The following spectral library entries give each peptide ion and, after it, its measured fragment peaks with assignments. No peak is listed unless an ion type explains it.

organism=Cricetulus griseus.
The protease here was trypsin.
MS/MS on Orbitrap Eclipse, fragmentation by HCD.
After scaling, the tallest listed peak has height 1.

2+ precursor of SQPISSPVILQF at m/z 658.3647
mz 216.0975 abund 1.00 "b2"
mz 276.1350 abund 0.70 "y2-H2O"
mz 277.1155 abund 0.44 "y2-NH3"
mz 581.3286 abund 0.37 "int(PISSPV)"
mz 294.1437 abund 0.36 "y2"
mz 166.0863 abund 0.28 "y1"
mz 796.4237 abund 0.21 "b8"
mz 310.2135 abund 0.20 "int(PVI)"
mz 909.5049 abund 0.18 "b9"
mz 298.1767 abund 0.17 "int(PIS)"
mz 407.2302 abund 0.15 "y3"
mz 199.0704 abund 0.14 "b2-NH3"
mz 426.2314 abund 0.14 "b4"
mz 716.4400 abund 0.13 "y6"
mz 423.2984 abund 0.13 "int(PVIL)"
mz 551.3591 abund 0.13 "int(PVILQ)"
mz 385.2087 abund 0.12 "int(PISS)"
mz 355.2345 abund 0.10 "int(ILQ)"
mz 779.3952 abund 0.10 "b8-NH3"
mz 371.1928 abund 0.09 "int(SSPV)"
mz 408.2275 abund 0.09 "b4-H2O"
mz 188.1026 abund 0.08 "a2"
mz 390.1993 abund 0.08 "y3-NH3"
mz 313.1497 abund 0.07 "b3"
mz 284.1617 abund 0.07 "int(SPV)"
Reliability: 0.99

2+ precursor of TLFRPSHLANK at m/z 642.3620
mz 215.1387 abund 1.00 "b2"
mz 633.8568 abund 0.75 "precursor-NH3++"
mz 261.1557 abund 0.53 "y2"
mz 332.1930 abund 0.52 "y3"
mz 1023.5753 abund 0.51 "b9"
mz 839.4482 abund 0.50 "b7"
mz 952.5359 abund 0.45 "b8"
mz 512.2906 abund 0.39 "b9++"
mz 420.2284 abund 0.39 "b7++"
mz 569.3131 abund 0.39 "b10++"
mz 476.7706 abund 0.37 "b8++"
mz 187.1438 abund 0.35 "a2"
mz 147.1126 abund 0.33 "y1"
mz 924.5428 abund 0.25 "a8"
mz 1070.5912 abund 0.23 "y9 13C"
mz 1069.5873 abund 0.20 "y9"
mz 518.3076 abund 0.18 "b4"
mz 766.4182 abund 0.15 "y7"
mz 995.5804 abund 0.14 "a9"
mz 1137.6208 abund 0.14 "b10"
mz 445.2771 abund 0.13 "y4"
mz 702.3929 abund 0.11 "b6"
mz 811.4620 abund 0.08 "a7"
Reliability: 0.99

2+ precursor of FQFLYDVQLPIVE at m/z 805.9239
mz 247.1288 abund 1.00 "y2"
mz 457.2650 abund 0.92 "y4"
mz 536.2826 abund 0.61 "b4"
mz 1041.5093 abund 0.59 "b8"
mz 1154.6003 abund 0.59 "b9"
mz 276.1339 abund 0.52 "b2"
mz 423.2064 abund 0.44 "b3"
mz 229.1176 abund 0.43 "y2-H2O"
Reliability: 0.99

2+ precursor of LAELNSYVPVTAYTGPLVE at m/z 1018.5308
mz 1146.5952 abund 1.00 "y11"
mz 615.3255 abund 0.86 "y6"
mz 890.4600 abund 0.63 "b8"
mz 873.4432 abund 0.62 "b8-NH3"
mz 457.2659 abund 0.61 "y4"
mz 532.2740 abund 0.51 "int(PVTAY)"
mz 314.1716 abund 0.50 "b3"
mz 849.4334 abund 0.44 "y8"
mz 514.2846 abund 0.43 "y5"
mz 778.3937 abund 0.42 "y7"
mz 369.2137 abund 0.40 "int(PVTA)"
mz 247.1304 abund 0.35 "y2"
mz 367.2339 abund 0.34 "int(GPLV)"
mz 541.2966 abund 0.31 "b5"
mz 791.3978 abund 0.30 "b7"
mz 268.1649 abund 0.28 "int(GPL)"
mz 185.1282 abund 0.26 "b2"
mz 773.3891 abund 0.23 "b7-H2O"
mz 298.1745 abund 0.21 "int(PVT)"
mz 628.3242 abund 0.21 "b6"
mz 256.1298 abund 0.20 "int(TGP)"
mz 774.3645 abund 0.19 "b7-NH3"
mz 610.3158 abund 0.16 "b6-H2O"
Reliability: 0.99

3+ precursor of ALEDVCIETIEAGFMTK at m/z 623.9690
mz 783.3680 abund 1.00 "y7"
mz 157.1332 abund 0.73 "a2"
mz 654.3256 abund 0.71 "y6"
mz 583.2897 abund 0.52 "y5"
mz 185.1277 abund 0.34 "b2"
mz 631.2726 abund 0.25 "b6"
mz 379.2001 abund 0.25 "y3"
mz 896.4533 abund 0.25 "y8"
mz 997.5072 abund 0.24 "y9"
mz 187.1431 abund 0.22 "int(TI-CO)"
mz 248.1613 abund 0.20 "y2"
mz 765.3574 abund 0.19 "y7-H2O"
mz 744.3568 abund 0.16 "b7"
mz 528.2639 abund 0.15 "b5"
mz 1108.5381 abund 0.15 "y10-H2O"
mz 215.1399 abund 0.13 "int(TI)"
mz 243.1331 abund 0.13 "int(LE)"
mz 245.0760 abund 0.13 "int(ED)"
mz 429.1972 abund 0.12 "b4"
mz 526.2625 abund 0.10 "y4"
mz 873.3975 abund 0.10 "b8"
mz 447.1528 abund 0.08 "int(EDVC)"
mz 203.0848 abund 0.08 "int(VC)"
mz 344.1430 abund 0.07 "int(EDV)"
mz 215.1019 abund 0.06 "int(DV)"
mz 431.1957 abund 0.06 "int(DVCI)"
mz 318.1126 abund 0.06 "int(DVC)"
mz 276.1318 abund 0.05 "int(AGF)"
mz 205.0981 abund 0.05 "int(GF)"
mz 175.0900 abund 0.04 "int(VC-CO)"
Reliability: 0.99